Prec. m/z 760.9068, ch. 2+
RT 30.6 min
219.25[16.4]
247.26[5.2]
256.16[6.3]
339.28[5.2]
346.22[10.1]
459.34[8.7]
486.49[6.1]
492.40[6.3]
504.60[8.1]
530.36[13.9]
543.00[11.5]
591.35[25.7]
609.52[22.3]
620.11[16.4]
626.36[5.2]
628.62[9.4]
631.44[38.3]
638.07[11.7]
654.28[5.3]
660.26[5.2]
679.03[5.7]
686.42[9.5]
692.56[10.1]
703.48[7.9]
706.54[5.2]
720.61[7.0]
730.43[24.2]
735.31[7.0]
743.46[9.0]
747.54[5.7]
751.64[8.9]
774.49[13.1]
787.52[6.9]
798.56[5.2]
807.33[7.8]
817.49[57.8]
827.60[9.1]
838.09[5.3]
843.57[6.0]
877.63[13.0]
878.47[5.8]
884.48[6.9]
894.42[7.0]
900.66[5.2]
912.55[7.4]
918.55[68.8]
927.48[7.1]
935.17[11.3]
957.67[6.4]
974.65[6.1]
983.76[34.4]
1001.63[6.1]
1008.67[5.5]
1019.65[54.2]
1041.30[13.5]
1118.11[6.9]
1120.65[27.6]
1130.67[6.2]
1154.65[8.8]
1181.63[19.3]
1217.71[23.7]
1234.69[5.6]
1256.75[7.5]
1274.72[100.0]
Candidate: FVGPTTTSVTALGNR, 0.99
Modified residues: none
Chemical formula: C66H109N19O22
Mass error: -0.3 ppm
Explained intensity: 56%
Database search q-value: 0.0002
Order not shown by the fragments: F1-V2, G13-R15
Annotation: 219.25: a2, 247.26: b2, 346.22: y3, 459.34: y4, 530.36: y5, 609.52: y12²⁺, 631.44: y6, 638.07: y13²⁺, 686.42: b7-H2O, 730.43: y7, 817.49: y8, 900.66: y9-H2O, 918.55: y9, 1001.63: y10-H2O, 1019.65: y10, 1120.65: y11, 1217.71: y12, 1256.75: y13-H2O, 1274.72: y13

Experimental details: Sample details: run type: fraction series; organism: Candidatus Nanohaloarchaeum antarcticus with Halorubrum lacusprofundi (enrichment co-culture); material: cells (whole cell protein extract); extract: SDS-PAGE gel slice, in-gel trypsin digest; fraction: gel slice 95-175 kDa. Digestion was done with trypsin. Spectra were acquired on Orbitrap Fusion Lumos. Low-resolution MS/MS; allow 0.5 m/z on fragment masses.